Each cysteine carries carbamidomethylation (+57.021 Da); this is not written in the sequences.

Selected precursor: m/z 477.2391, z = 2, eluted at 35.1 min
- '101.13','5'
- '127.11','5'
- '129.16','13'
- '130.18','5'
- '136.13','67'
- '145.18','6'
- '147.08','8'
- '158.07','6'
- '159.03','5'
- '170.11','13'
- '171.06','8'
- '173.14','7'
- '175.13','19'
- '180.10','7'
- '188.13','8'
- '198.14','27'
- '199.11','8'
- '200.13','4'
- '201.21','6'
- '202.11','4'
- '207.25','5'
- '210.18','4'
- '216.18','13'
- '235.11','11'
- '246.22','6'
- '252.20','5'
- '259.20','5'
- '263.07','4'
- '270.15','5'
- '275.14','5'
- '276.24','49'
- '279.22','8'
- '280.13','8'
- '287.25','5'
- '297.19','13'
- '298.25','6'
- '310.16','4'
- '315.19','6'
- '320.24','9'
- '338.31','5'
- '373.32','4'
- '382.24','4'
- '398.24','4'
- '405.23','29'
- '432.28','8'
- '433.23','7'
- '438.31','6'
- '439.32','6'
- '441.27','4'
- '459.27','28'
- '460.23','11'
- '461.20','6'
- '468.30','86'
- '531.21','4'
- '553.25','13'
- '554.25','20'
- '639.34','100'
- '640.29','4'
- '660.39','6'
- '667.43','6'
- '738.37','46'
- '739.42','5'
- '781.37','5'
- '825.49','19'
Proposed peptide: QSVYAETR
How sure: near certain
Molecular formula: C40H64N12O15; Calculated mass: 952.4614 Da; Bond coverage: 6 of 7; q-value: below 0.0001; Order not shown by the fragments: Y4-A5
Peak assignments:
y5 639.34
p-H2O^2 468.30
imm(Y) 136.13
y2 276.24
y6 738.37
y3 405.23
y4-NH3 459.27
b2-H2O 198.14
y1 175.13
y7 825.49
b3-H2O 297.19
b2 216.18
y5^2 320.24
a2 188.13
b6-H2O 660.39
y1-NH3 158.07
b3 315.19
a3 287.25
a1 101.13
y6 iso1 739.42
y2-NH3 259.20
y5 iso1 640.29
b5-H2O 531.21

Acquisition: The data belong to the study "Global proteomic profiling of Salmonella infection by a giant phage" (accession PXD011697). Organism(s): Salmonella phage SPN3US. Sample conditions: material: cells; medium: M9CA medium with glucose. Digestion was done with trypsin. The measurements were made on Orbitrap Fusion Lumos. Fragment m/z values are accurate only to about 0.5.